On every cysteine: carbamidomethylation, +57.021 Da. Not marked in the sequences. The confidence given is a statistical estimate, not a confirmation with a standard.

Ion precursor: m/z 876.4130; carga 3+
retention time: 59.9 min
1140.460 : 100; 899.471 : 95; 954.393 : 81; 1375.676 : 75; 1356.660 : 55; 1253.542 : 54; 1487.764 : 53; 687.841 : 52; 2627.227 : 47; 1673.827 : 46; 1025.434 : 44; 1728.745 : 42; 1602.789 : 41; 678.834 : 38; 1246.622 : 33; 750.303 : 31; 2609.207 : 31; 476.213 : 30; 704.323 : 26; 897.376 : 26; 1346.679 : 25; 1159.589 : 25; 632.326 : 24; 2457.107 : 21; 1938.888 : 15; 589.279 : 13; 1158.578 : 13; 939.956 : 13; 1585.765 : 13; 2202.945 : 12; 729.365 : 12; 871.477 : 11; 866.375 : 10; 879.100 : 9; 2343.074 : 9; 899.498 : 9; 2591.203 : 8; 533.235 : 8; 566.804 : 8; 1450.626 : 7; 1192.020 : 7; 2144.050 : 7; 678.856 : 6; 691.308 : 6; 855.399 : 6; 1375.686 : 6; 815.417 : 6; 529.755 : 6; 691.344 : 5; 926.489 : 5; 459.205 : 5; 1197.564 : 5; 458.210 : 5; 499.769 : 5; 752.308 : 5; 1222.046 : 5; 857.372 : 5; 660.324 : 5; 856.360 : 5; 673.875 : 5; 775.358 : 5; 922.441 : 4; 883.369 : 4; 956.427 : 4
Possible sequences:
1) AVNM[+15.9949]TRPIPYSQIDAGFCDGDGVK (confidence 99%)
PTMs: oxidation on M4
Elemental formula: C112H175N31O38S2
Calculated mass: 2626.2156 Da
Share of listed intensity explained: 73%
Bonds covered: 13 of 23
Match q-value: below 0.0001
Fragment ions:
1140.460 : 100 <y11>; 899.471 : 95 <b8>; 954.393 : 81 <y9>; 1375.676 : 75 <?>; 1356.660 : 55 <b12-H2O>; 1253.542 : 54 <y12>; 1487.764 : 53 <b13>; 687.841 : 52 <b12++>; 2627.227 : 47 <precursor>; 1673.827 : 46 <b15>; 1025.434 : 44 <y10>; 1728.745 : 42 <y16>; 1602.789 : 41 <b14>; 678.834 : 38 <b12-H2O++>; 1246.622 : 33 <b11>; 750.303 : 31 <y7>; 2609.207 : 31 <?>; 476.213 : 30 <int(PYSQ)>; 704.323 : 26 <int(PYSQID)>; 897.376 : 26 <y8>; 1346.679 : 25 <?>; 1159.589 : 25 <b10>; 632.326 : 24 <?>; 2457.107 : 21 <y22>; 1938.888 : 15 <y18>; 589.279 : 13 <?>; 1158.578 : 13 <?>; 939.956 : 13 <?>; 1585.765 : 13 <b14-NH3>; 2202.945 : 12 <?>; 729.365 : 12 <?>; 871.477 : 11 <a8>; 866.375 : 10 <?>; 879.100 : 9 <?>; 2343.074 : 9 <y21>; 899.498 : 9 <?>; 2591.203 : 8 <?>; 533.235 : 8 <b5>; 566.804 : 8 <?>; 1450.626 : 7 <y14-H2O>; 1192.020 : 7 <?>; 2144.050 : 7 <?>; 678.856 : 6 <?>; 691.308 : 6 <y13++>; 855.399 : 6 <?>; 1375.686 : 6 <?>; 815.417 : 6 <?>; 529.755 : 6 <?>; 691.344 : 5 <?>; 926.489 : 5 <?>; 459.205 : 5 <?>; 1197.564 : 5 <?>; 458.210 : 5 <?>; 499.769 : 5 <?>; 752.308 : 5 <?>; 1222.046 : 5 <?>; 857.372 : 5 <?>; 660.324 : 5 <?>; 856.360 : 5 <y16-NH3++>; 673.875 : 5 <?>; 775.358 : 5 <?>; 922.441 : 4 <?>; 883.369 : 4 <?>; 956.427 : 4 <?>

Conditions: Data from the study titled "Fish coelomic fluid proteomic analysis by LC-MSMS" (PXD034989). The peptides come from proteins digested with trypsin. The instrument was timsTOF Pro.